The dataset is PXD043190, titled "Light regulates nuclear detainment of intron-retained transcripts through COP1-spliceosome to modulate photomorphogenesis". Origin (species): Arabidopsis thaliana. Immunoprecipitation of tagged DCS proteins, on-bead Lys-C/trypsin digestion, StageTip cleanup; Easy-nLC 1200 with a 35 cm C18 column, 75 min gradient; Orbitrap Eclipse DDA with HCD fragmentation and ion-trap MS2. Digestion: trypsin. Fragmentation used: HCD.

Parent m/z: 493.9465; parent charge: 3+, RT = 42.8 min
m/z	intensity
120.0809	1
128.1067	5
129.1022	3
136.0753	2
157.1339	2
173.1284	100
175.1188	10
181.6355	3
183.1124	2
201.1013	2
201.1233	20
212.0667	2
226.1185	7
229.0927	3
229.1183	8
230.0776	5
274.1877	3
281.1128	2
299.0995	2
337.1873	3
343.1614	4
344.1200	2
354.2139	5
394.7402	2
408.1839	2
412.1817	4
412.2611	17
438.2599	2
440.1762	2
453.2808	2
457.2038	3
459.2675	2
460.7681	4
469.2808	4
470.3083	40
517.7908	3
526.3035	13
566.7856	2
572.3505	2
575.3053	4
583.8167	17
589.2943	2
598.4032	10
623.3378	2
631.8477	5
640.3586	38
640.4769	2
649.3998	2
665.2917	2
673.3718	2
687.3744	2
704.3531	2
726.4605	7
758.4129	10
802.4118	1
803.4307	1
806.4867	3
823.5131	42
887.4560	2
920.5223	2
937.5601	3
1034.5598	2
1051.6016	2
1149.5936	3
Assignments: 173.1284 -> a2; 175.1188 -> y1; 183.1124 -> b2-H2O; 201.1233 -> b2; 226.1185 -> int PQ; 229.0927 -> int NN; 229.1183 -> int LD; 230.0776 -> int DN; 274.1877 -> y2; 343.1614 -> int LDN; 344.1200 -> int DNN; 354.2139 -> int PQK; 412.2611 -> y7++; 453.2808 -> y4-NH3; 457.2038 -> int LDNN; 460.7681 -> y8-NH3++; 469.2808 -> y8++; 470.3083 -> y4; 517.7908 -> y9-NH3++; 526.3035 -> y9++; 575.3053 -> y10-NH3++; 583.8167 -> y10++; 598.4032 -> y5; 631.8477 -> y11-NH3++; 640.3586 -> y11++; 649.3998 -> int PQKPVV; 726.4605 -> y6; 806.4867 -> y7-NH3; 823.5131 -> y7; 920.5223 -> y8-NH3; 937.5601 -> y8; 1051.6016 -> y9; 1149.5936 -> y10-NH3
Peptide call: SILDNNPQKPVVR
P(correct): 0.99
Competing matches: none close
Modifications: none
Monoisotopic mass: 1478.8205 Da
Precursor error: -1.9 ppm
Share of listed intensity explained: 84%
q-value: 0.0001
Order taken from the database: S1-I2, P10-V11